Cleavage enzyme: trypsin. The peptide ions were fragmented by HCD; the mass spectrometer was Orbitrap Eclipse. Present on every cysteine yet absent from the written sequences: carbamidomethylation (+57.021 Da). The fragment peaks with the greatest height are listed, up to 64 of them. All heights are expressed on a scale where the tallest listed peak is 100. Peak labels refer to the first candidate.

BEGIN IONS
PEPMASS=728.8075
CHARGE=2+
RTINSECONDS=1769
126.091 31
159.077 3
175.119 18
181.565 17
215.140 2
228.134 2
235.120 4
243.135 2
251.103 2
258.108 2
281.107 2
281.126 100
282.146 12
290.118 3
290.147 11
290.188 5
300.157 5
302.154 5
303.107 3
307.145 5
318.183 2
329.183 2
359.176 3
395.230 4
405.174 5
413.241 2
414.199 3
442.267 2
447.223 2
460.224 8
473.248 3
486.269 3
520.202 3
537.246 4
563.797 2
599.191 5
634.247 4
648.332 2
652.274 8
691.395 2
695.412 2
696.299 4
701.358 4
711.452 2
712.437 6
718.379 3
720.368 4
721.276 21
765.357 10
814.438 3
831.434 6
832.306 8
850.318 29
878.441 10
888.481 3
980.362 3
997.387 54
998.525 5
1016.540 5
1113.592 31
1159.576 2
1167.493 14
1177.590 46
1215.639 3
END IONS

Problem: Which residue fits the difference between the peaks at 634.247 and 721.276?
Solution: It works out to 87.029, which fits serine (S) (residue mass 87.032).

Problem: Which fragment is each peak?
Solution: 126.091 [immonium K(ac)-NH3], 159.077 [b2], 175.119 [y1], 290.118 [b3], 290.147 [y2], 359.176 [GMK[+42.0106] internal], 405.174 [y3], 447.223 [K[+42.0106]FE internal], 460.224 [b4], 520.202 [y4], 634.247 [y5], 721.276 [y6], 832.306 [y7-H2O], 850.318 [y7], 980.362 [y8-NH3], 997.387 [y8], 1167.493 [y9]

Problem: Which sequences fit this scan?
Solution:
1) TGMK[+42.0106]FESNDDDR (secure)

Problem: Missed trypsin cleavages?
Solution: Missed cleavages: none.

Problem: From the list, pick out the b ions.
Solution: b2, b3 and b4.